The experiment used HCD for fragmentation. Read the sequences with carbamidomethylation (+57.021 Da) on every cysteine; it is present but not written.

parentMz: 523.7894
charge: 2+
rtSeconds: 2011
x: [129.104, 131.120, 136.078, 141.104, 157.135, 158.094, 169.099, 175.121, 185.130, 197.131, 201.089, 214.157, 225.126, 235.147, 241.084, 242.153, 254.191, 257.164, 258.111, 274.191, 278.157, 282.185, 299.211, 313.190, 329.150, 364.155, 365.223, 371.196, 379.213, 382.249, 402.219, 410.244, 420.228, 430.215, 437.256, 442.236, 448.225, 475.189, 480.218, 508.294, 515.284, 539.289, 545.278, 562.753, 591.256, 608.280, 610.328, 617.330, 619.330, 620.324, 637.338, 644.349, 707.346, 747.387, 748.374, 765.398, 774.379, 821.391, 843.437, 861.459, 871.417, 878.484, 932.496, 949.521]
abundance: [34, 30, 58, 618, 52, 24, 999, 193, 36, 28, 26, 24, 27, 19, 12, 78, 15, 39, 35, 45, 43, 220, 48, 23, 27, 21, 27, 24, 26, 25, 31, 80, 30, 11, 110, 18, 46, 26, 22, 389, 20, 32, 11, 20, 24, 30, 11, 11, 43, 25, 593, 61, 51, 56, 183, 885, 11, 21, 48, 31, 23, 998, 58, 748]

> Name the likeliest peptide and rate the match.
PALQEAYVR
Probability: 99%

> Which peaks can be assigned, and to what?
Y immonium 136.078
a2 141.104
AL-CO internal 157.135
y1-NH3 158.094
b2 169.099
y1 175.121
AL internal 185.130
EA internal 201.089
LQ-CO internal 214.157
LQ internal 242.153
a3 254.191
y2-NH3 257.164
QE internal 258.111
y2 274.191
b3 282.185
ALQ internal 313.190
QEA internal 329.150
EAY internal 364.155
LQE internal 371.196
a4 382.249
b4 410.244
y3-NH3 420.228
y3 437.256
ALQE internal 442.236
y4 508.294
b5 539.289
b6 610.328
y5-H2O 619.330
y5 637.338
y6-H2O 747.387
y6-NH3 748.374
y6 765.398
y7-NH3 861.459
y7 878.484
y8-NH3 932.496
y8 949.521

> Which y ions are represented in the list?
y1, y2, y3, y4, y5, y6, y7 and y8.

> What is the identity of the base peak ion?
The peak at m/z 169.099 comes from b2, that is, the first 2 residues (PA), charge 1+.